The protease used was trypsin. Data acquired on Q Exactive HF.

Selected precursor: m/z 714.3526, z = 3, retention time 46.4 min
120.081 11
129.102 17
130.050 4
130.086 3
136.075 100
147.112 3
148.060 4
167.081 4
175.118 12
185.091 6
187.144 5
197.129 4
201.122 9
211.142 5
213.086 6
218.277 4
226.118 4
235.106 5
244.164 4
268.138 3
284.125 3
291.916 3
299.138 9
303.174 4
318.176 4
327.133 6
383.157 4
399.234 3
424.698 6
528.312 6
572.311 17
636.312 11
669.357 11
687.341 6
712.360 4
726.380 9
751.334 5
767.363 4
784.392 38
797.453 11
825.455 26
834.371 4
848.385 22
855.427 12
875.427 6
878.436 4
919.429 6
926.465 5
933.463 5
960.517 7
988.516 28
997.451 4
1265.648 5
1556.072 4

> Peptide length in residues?
Peptide length = 19 residues.

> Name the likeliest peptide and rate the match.
LGLRNDGVYYAAPDSM(ox)VQR
Confidence: 99%

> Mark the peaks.
136.08: Imm-Y
784.39: y7-CH4SO
988.52: b9
825.46: b8
848.39: y7
572.31: y5-CH4SO
175.12: y1
855.43: y8-CH4SO
636.31: y5
797.45: a8
669.36: b6
299.14: int YY-CO
726.38: b7
960.52: a9
213.09: int PD
687.34: b13-NH3^2
327.13: int YY
919.43: y8
424.70: y7^2
185.09: int PD-CO
751.33: y6
926.47: y9-CH4SO
235.11: int YA
303.17: y2
284.13: int APD

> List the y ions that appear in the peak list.
y1, y2, y5, y6, y7 and y8.

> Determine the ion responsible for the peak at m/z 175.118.
m/z 175.118 is assigned as y1, that is, the last residue (R), charge 1+.

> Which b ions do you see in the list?
b6, b7, b8 and b9.